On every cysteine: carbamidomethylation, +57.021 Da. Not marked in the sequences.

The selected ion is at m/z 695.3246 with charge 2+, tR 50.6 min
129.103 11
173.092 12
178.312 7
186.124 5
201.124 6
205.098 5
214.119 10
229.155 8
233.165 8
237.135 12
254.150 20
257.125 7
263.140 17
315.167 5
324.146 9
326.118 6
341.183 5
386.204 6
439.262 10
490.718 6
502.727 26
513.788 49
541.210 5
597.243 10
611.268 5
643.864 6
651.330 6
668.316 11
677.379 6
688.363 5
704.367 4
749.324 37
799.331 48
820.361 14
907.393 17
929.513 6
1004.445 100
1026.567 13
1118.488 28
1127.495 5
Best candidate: ATVNPSAPRCMW (secure, 99%)
Modifications: only the fixed ones
Chemical formula: C59H92N18O17S2
Calculated mass: 1388.6329 Da
Explained intensity: 50%
Bond coverage: 7 of 11
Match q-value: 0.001
Protein match: Monocyte differentiation antigen CD14 (CD14, P08571)
Organism: Homo sapiens
Observed mass: 1388.635 Da
Cleavage: one end was not made by the enzyme
Assignments: 173.092 = b2, 186.124 = int(VN-CO), 201.124 = int(TV), 205.098 = y1, 214.119 = int(VN), 254.150 = b3-H2O, 315.167 = int(TVN), 386.204 = b4, 502.727 = y8^2, 749.324 = y5, 820.361 = y6, 907.393 = y7, 1004.445 = y8, 1118.488 = y9

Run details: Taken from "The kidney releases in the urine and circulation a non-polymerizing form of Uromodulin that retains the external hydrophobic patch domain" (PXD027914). The biological material was derived from Homo sapiens. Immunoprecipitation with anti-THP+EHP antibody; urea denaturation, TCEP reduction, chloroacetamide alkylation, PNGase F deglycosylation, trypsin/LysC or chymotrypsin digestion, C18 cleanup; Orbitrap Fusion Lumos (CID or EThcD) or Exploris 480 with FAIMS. Sample details: method: Orbitrap Fusion Lumos, chymotrypsin digest, EThcD. enzyme=chymotrypsin. Tandem mass spectra were obtained by HCD.